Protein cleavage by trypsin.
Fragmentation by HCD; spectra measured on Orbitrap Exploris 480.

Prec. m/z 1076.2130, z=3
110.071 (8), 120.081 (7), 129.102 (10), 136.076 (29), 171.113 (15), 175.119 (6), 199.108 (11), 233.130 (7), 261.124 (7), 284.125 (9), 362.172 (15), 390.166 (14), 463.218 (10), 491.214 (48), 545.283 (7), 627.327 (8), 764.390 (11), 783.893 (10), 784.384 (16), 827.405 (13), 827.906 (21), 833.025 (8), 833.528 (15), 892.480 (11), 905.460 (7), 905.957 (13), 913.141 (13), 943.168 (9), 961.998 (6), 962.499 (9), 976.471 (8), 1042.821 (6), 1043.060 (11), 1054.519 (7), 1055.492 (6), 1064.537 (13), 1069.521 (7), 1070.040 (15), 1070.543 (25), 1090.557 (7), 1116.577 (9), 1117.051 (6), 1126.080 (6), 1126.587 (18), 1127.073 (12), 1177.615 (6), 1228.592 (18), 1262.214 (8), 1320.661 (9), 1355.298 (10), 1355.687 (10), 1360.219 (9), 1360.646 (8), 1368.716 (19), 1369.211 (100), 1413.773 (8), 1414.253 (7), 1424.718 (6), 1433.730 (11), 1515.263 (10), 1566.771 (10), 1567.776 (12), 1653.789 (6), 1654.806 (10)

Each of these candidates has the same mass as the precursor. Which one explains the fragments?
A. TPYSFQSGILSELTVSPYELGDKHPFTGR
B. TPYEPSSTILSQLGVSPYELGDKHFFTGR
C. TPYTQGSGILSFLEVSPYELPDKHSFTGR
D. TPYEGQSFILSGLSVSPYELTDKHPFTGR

TPYEPSSTILSQLGVSPYELGDKHFFTGR (B).

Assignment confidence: confident, 99%
Ions assigned:
| m/z | ion |
|---|---|
| 491.214 | b4 |
| 136.076 | immonium Y |
| 1070.543 | prec-NH3(3+) |
| 827.906 | y14(2+) 13C |
| 1368.716 | y25(2+) |
| 362.172 | b3 |
| 171.113 | a2 |
| 390.166 | int(PYE) |
| 827.405 | y14(2+) |
| 905.957 | y16(2+) 13C |
| 1064.537 | y9 |
| 1567.776 | y13 13C |
| 764.390 | y6 |
| 892.480 | y7 |
| 199.108 | b2 |
| 1654.806 | y14 13C |
| 1566.771 | y13 |
| 783.893 | y13(2+) |
| 463.218 | a4 |
| 962.499 | y17(2+) 13C |
| 976.471 | b9 |
| 110.071 | immonium H |
| 627.327 | y5 |
| 120.081 | immonium F |
| 1069.521 | y19(2+) |
| 905.460 | y16(2+) |
| 175.119 | y1 |
| 1424.718 | y26-NH3(2+) |
| 1653.789 | y14 |
| 1177.615 | y10 |
| 961.998 | y17(2+) |
| 1126.080 | y20(2+) |